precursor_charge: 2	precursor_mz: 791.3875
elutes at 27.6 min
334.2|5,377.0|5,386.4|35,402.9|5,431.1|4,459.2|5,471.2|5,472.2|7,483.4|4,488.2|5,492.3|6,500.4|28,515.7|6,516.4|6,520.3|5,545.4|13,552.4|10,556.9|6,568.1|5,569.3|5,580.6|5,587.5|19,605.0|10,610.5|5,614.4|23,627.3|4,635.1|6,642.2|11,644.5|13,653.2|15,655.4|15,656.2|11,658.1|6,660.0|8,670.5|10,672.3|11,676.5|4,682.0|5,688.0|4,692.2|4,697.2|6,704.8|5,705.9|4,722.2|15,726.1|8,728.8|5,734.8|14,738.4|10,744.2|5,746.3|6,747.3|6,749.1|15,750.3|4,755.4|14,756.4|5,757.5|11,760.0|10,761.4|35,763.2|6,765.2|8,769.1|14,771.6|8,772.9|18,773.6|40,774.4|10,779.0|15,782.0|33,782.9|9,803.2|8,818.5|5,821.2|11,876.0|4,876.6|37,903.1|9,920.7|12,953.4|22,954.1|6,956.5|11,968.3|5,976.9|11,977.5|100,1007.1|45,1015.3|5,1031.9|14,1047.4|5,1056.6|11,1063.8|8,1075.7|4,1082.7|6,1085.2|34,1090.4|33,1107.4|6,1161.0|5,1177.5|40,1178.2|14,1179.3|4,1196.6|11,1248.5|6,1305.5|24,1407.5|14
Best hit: IYGASITDFNNPNR, 0.99
Mass error: +1.3 ppm; Explained intensity: 37%; Backbone bonds with an ion: 11 of 13; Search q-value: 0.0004; Neutral mass: 1580.760 Da; Peptide ends: one end was not made by the enzyme; Order not shown by the fragments: I1-Y2, P12-N13
Annotation: [(386.4, "y3"), (500.4, "y4"), (614.4, "y5"), (761.4, "y6"), (876.6, "y7"), (977.5, "y8"), (1090.4, "y9"), (1177.5, "y10"), (1248.5, "y11"), (1305.5, "y12"), (334.2, "b3"), (492.3, "b5"), (1082.7, "b10"), (1196.6, "b11"), (1407.5, "b13"), (587.5, "b6-H2O"), (782.0, "precursor-H2O²⁺")]

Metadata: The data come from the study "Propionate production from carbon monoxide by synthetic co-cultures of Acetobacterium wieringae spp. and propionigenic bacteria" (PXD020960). Organisms in this study: Acetobacterium wieringae and Anaerotignum neopropionicum DSM 3847. Enzyme: trypsin. Acquisition details: instrument LTQ Orbitrap, fragmentation CID. Fragment tolerance: 0.5 m/z.